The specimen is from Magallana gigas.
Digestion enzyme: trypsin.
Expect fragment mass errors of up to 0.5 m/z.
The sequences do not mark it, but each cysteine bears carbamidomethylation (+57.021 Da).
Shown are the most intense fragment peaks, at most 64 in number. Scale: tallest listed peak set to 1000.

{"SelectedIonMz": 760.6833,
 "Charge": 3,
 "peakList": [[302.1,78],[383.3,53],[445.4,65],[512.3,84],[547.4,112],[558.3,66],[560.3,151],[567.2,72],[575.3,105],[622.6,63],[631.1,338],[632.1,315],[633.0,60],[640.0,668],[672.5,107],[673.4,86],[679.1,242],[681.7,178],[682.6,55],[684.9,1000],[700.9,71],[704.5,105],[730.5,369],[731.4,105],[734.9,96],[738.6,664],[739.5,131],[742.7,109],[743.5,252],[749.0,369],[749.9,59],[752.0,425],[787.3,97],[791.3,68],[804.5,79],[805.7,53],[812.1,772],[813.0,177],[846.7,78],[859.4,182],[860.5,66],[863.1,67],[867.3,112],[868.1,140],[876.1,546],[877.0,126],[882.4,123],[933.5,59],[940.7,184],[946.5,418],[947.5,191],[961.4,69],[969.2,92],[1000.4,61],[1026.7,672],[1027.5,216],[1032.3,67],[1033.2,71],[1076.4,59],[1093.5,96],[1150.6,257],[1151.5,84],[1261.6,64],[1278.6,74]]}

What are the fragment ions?
684.9: y18+++
812.1: y14++
1026.7: y18++
738.6: y13++
876.1: y15++
940.7: y16++
681.7: y12++ or b12++
547.4: y5
672.5: b12-H2O++ or y12-H2O++
787.3: b7-H2O or y7-NH3
969.2: y17++
512.3: b5-H2O
804.5: y7
567.2: y10++
558.3: y10-H2O++
383.3: b4-H2O
805.7: y7 13C

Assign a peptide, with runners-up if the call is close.
EVDGEQFNVEDVDEKPGAFR 99%

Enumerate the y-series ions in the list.
y5, y7, y10, y13, y14, y15, y16, y17 and y18.

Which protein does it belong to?
Large ribosomal subunit protein uL18 (CGI_10027192, K1RPF7), residues 133 to 152; it is shared, with other genes numbering 6.

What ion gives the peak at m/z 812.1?
For m/z 812.1, the assignment is y14++: the last 14 residues (FNVEDVDEKPGAFR), charge 2+.